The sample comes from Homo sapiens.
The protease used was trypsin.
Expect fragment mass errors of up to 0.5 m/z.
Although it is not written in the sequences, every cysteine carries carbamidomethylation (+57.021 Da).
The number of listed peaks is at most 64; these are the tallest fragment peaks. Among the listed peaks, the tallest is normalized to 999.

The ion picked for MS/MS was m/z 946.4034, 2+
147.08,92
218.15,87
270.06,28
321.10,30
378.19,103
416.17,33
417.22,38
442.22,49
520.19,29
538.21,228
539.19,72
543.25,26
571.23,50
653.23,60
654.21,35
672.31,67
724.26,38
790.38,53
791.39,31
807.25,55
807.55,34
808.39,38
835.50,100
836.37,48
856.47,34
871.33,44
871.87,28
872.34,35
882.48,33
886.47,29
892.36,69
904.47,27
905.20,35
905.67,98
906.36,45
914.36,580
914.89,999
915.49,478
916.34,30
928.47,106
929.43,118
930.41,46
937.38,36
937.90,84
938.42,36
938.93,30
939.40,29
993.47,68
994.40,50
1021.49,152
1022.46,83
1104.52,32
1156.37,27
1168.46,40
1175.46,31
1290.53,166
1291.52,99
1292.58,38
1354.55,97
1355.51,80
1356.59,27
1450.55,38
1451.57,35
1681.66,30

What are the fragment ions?
147.08 = y1 +K; 218.15 = y2 +A; 378.19 = y3 +C; 538.21 = y4 +C; 653.23 = y5 +D; 724.26 = y6 +A; 871.33 = y7 +M(+15.99); 1450.55 = y12; 442.22 = b4; 571.23 = b5 +E; 672.31 = b6 +T; 835.50 = b7 +Y; 892.36 = b8 +G; 1021.49 = b9 +E; 1168.46 = b10 +M(+15.99); 1354.55 = b12 +AD; 543.25 = a5; 807.55 = a7; 993.47 = a9; 937.38 = precursor-H2O^2+; 539.19 = y4 iso1; 836.37 = b7 iso1; 1022.46 = b9 iso1; 1355.51 = b12 iso1; 1451.57 = y12 iso1

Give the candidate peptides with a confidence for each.
ATLRETYGEM(+15.99)ADCCAK - 0.99